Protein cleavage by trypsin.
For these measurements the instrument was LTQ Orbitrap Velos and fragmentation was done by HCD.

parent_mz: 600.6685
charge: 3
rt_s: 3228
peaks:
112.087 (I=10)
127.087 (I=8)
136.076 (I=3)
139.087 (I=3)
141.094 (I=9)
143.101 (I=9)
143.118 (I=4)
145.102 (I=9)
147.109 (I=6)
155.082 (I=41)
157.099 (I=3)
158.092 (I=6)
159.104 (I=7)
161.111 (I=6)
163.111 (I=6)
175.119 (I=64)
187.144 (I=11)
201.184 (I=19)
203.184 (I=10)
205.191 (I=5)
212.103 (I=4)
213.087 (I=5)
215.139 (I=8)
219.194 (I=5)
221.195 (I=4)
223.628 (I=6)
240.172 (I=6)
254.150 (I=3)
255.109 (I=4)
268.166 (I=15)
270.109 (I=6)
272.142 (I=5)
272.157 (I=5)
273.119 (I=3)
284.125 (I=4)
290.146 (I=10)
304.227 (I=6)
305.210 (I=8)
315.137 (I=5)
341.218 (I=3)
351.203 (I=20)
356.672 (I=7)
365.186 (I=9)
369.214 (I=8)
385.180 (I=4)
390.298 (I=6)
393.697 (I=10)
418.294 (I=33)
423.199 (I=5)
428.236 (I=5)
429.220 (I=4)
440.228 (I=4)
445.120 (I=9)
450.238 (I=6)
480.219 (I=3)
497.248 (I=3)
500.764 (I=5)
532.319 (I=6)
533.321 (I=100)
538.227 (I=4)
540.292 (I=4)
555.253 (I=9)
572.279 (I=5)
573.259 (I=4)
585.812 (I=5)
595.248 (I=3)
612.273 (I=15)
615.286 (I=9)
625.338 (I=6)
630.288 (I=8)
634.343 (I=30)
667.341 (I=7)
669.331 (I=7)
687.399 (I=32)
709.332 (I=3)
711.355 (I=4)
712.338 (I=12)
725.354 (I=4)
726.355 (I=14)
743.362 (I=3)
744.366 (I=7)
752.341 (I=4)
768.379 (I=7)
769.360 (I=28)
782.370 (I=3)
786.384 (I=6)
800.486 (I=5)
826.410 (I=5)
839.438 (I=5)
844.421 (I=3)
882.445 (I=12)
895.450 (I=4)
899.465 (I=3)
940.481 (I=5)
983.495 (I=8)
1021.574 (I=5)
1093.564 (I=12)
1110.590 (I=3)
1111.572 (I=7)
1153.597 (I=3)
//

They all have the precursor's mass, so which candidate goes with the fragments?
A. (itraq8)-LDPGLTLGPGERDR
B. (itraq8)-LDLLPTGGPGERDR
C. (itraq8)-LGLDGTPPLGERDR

Answer: A

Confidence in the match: confident, 99%
Explained peaks:
mz,ion
112.09,imm R-NH3
127.09,internal PG-CO
155.08,internal PG
158.09,y1-NH3
175.12,y1
187.14,internal LT-CO
212.10,internal GPG
213.09,internal DP
215.14,internal LT
223.63,y3++
254.15,internal GLT-H2O
268.17,internal PGL
270.11,internal DPG
272.16,internal GLT
273.12,y2-NH3
284.13,internal PGE
290.15,y2
305.21,whole tag
356.67,y6-NH3++
365.19,y6++
369.21,internal PGLT
385.18,y7-NH3++
390.30,a1
393.70,y7++
418.29,b1
428.24,y3-H2O
429.22,y3-NH3
440.23,internal PGER
450.24,y8++
500.76,y9++
533.32,b2
555.25,internal PGERD
585.81,y11++
615.29,y5-NH3
625.34,y12-H2O++
634.34,y12++
687.40,b4
711.36,y6-H2O
712.34,y6-NH3
768.38,y7-H2O
769.36,y7-NH3
786.38,y7
800.49,b5
882.45,y8-NH3
899.47,y8
983.50,y9-NH3
1153.60,y11-NH3